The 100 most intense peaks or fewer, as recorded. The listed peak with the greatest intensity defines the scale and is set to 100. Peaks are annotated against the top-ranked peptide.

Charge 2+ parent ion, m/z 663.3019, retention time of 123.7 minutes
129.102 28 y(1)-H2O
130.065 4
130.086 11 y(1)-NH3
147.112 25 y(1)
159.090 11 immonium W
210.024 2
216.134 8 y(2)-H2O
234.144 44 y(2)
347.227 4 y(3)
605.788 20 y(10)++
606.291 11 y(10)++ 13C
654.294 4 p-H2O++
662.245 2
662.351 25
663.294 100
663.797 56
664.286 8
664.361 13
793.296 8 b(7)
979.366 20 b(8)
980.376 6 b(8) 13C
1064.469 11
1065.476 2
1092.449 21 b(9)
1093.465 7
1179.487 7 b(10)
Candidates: {"DGSMRDMWLSK": "very high"}
Formula: C55H88N16O18S2 | Intensity explained: 50% | Bond coverage: 5 of 10 | Source protein: Acetolactate synthase (ilvI, Q88DY8) | Species: Pseudomonas putida | Residues the ladder does not order: G2-M7

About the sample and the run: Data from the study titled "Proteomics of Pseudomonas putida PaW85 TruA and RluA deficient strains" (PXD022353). Organism: Pseudomonas putida KT2440. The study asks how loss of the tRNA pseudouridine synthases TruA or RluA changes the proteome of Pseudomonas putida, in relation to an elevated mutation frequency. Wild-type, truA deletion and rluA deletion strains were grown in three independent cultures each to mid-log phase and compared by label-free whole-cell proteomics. Sample details: strain: PaW85 (KT2440 isogenic); material: whole cells; genotype: truA deletion; medium: M9 glucose + casamino acids; time: mid-log phase. The peptides come from proteins digested with trypsin. Spectra were acquired on LTQ Orbitrap XL.